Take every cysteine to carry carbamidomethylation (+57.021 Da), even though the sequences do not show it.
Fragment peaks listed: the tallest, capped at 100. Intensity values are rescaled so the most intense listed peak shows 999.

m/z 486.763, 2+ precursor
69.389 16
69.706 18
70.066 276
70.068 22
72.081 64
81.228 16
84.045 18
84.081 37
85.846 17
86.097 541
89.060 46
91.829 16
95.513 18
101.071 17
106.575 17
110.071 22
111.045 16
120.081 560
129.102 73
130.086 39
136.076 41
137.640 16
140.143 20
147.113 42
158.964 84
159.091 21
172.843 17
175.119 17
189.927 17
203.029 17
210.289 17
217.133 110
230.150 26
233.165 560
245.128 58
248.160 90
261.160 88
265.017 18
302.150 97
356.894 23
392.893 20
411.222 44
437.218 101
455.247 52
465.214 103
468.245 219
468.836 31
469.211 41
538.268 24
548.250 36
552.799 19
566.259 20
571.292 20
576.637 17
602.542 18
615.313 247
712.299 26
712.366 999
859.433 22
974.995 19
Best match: LFPFGYTK
Reliability: 99%
Modifications: none
Elemental formula: C50H69N9O11
Intensity explained: 81%
From protein: Cation diffusion facilitator family transporter (NVIE_010720, A0A060HF83)
Neutral mass: 971.511 Da
What each peak is:
| m/z | ion |
|---|---|
| 70.066 | imm(P) |
| 84.081 | imm(K-NH3) |
| 86.097 | imm(L/I) |
| 120.081 | imm(F) |
| 129.102 | y1-H2O |
| 130.086 | y1-NH3 |
| 136.076 | imm(Y) |
| 147.113 | y1 |
| 217.133 | int(FP-CO) |
| 230.150 | y2-H2O |
| 233.165 | a2 |
| 245.128 | int(FP) |
| 248.160 | y2 |
| 261.160 | b2 |
| 302.150 | int(PFG) |
| 411.222 | y3 |
| 465.214 | int(PFGY) |
| 468.245 | y4 |
| 566.259 | int(PFGYT) |
| 615.313 | y5 |
| 712.366 | y6 |
| 859.433 | y7 |

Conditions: Sample origin: Nitrososphaera viennensis EN76. Conditions of this sample: strain: EN76; material: membrane fraction; medium: freshwater medium with ammonium chloride and pyruvate; setting: continuous bioreactor culture; extract: n-dodecyl-beta-D-maltoside solubilised membrane proteins, gel bands. Protease: trypsin. Recorded on Q Exactive HF. The software merged each recognised isotope cluster into one peak at charge 1.